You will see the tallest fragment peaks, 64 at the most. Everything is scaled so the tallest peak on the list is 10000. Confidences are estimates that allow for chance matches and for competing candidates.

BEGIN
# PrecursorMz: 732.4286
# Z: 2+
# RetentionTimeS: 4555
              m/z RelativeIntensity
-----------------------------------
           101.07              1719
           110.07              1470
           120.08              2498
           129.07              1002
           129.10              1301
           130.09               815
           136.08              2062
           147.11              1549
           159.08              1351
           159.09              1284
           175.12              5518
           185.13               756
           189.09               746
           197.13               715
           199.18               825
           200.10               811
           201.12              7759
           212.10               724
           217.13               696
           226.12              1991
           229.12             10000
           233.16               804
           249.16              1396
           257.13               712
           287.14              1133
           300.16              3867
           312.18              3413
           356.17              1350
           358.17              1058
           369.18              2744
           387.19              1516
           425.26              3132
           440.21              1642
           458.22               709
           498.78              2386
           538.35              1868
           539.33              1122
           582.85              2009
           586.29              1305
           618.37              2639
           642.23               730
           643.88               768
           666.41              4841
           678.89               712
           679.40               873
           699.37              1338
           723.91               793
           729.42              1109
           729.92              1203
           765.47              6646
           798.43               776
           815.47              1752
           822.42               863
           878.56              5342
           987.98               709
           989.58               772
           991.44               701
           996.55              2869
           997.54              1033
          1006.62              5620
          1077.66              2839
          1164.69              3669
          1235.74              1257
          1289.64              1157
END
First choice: DLASAQLVQILHR (prob. 99%)
Mods: none | Monoisotopic mass: 1462.8256 Da | Error: +11.6 ppm | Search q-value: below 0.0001 | Measured neutral mass: 1462.843 Da
Matched peaks: 175.12 (y1), 312.18 (y2), 425.26 (y3), 538.35 (y4), 666.41 (y5), 765.47 (y6), 878.56 (y7), 1006.62 (y8), 1077.66 (y9), 539.33 (y9²⁺), 1164.69 (y10), 582.85 (y10²⁺), 618.37 (y11²⁺), 229.12 (b2), 300.16 (b3), 387.19 (b4), 458.22 (b5), 586.29 (b6), 699.37 (b7), 798.43 (b8), 369.18 (b4-H2O), 440.21 (b5-H2O), 201.12 (a2), 723.91 (p-NH3²⁺), 159.08 (int. AS), 185.13 (int. LA), 200.10 (int. AQ), 287.14 (int. SAQ), 358.17 (int. ASAQ), 101.07 (imm. Q), 110.07 (imm. H)

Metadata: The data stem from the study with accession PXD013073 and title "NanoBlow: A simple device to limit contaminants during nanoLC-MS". The sample was sourced from Mus musculus. Digestion protease: trypsin. Spectra were recorded on Q Exactive using HCD fragmentation.